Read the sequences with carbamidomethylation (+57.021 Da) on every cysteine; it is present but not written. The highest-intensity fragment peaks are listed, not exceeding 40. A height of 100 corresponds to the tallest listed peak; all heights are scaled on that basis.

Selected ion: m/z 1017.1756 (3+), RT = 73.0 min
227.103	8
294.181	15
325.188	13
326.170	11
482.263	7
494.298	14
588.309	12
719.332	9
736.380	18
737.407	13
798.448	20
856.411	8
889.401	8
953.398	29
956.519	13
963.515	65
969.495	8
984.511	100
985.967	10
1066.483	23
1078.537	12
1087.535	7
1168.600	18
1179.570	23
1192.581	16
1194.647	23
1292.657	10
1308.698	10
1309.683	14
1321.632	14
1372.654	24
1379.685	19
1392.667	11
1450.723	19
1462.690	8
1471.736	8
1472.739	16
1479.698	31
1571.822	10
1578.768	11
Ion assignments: y2 294.18; y4 494.30; y9 963.52; y9++ 482.26; y10 1078.54; y11 1192.58; y12 1321.63; y13 1392.67; y14 1479.70; y15 1578.77; b7 798.45; b9 984.51; b11 1194.65; b12 1308.70; b13++ 736.38; a9 956.52; internal EP 227.10; internal PLN 325.19
Best match: RILTANEGEPLNYVSAENDPEGSVSIFK
Probability: 99%
Molecular formula: C133H209N35O47 | Error: +0.3 ppm | Explained intensity: 57% | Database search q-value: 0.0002
Likely co-fragmented peptide: GDSPEVASLLISM[Oxidation]GADTEAR/2 at m/z 1017.99, with y7 719.33; b9 856.41; y9 953.40; b10 969.50; y10 1066.48; y11 1179.57; y12 1292.66; y13 1379.69; y14 1450.72

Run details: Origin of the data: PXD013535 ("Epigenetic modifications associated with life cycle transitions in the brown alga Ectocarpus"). Sample species: Ectocarpus siliculosus. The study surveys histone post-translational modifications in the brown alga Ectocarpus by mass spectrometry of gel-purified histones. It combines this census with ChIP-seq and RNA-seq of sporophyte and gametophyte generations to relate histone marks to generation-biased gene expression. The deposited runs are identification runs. Conditions of this sample: strain: Ec32; material: histones from isolated nuclei; extract: acid-extracted histones, SDS-PAGE gel band, protease digest. Protease for the digest: trypsin. Acquisition: HCD on Q Exactive HF-X.